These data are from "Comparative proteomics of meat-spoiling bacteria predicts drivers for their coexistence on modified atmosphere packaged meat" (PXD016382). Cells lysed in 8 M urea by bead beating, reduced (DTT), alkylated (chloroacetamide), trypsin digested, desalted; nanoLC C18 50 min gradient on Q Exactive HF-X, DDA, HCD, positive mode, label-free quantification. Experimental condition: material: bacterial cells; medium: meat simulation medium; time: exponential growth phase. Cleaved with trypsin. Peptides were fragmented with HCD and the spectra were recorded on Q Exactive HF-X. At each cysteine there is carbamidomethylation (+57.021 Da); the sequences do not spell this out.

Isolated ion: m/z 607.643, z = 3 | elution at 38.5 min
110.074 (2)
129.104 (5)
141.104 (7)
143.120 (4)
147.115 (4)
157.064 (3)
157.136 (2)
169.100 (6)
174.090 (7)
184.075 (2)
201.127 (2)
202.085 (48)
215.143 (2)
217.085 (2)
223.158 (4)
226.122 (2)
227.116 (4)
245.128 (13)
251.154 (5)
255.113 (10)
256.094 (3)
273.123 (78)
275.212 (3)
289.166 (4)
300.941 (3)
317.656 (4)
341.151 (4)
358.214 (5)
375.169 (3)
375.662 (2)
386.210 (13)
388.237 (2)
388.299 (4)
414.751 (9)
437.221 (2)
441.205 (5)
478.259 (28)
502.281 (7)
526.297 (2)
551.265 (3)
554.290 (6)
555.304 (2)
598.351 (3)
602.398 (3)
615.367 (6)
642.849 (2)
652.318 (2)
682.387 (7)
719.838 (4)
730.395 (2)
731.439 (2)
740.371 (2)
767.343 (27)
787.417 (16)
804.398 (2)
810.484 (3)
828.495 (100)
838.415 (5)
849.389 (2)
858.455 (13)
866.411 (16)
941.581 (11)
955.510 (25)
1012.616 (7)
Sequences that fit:
- HIGENTDVPAGDINVGGR (0.99)
PTMs: none | Formula: C75H121N25O28 | Calculated monoisotopic mass: 1819.8813 Da | Intensity explained: 32% | Cleavages seen: 13 of 17 | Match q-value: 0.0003 | Source protein: Glutamate dehydrogenase (gdhA, A0A1D2LUZ6) | Position in protein: 160-177 | Taxon: Brochothrix thermosphacta | Precursor neutral mass: 1819.907 Da
Interpreted peaks: 110.07 -> Imm-H; 223.16 -> a2+; 226.12 -> int. PAG; 251.15 -> b2+; 289.17 -> y3+; 317.66 -> b6-H2O++; 341.15 -> int. PAGD; 375.17 -> b7-H2O++; 375.66 -> b7-NH3++; 388.24 -> y4+; 437.22 -> b4+; 478.26 -> y10++; 502.28 -> y5+; 551.27 -> b5+; 615.37 -> y6+; 652.32 -> b6+; 730.40 -> y7+; 767.34 -> b7+; 787.42 -> y8+; 838.42 -> a8+; 849.39 -> b8-NH3+; 858.46 -> y9+; 866.41 -> b8+; 955.51 -> y10+
Further peaks fit a co-eluting peptide: NSAIPEVDLKK [z=2] - 147.12 -> y1+; 202.09 -> b2+; 273.12 -> b3+; 275.21 -> y2+; 386.21 -> b4+; 388.30 -> y3+; 602.40 -> y5+; 731.44 -> y6+; 828.50 -> y7+; 941.58 -> y8+; 1012.62 -> y9+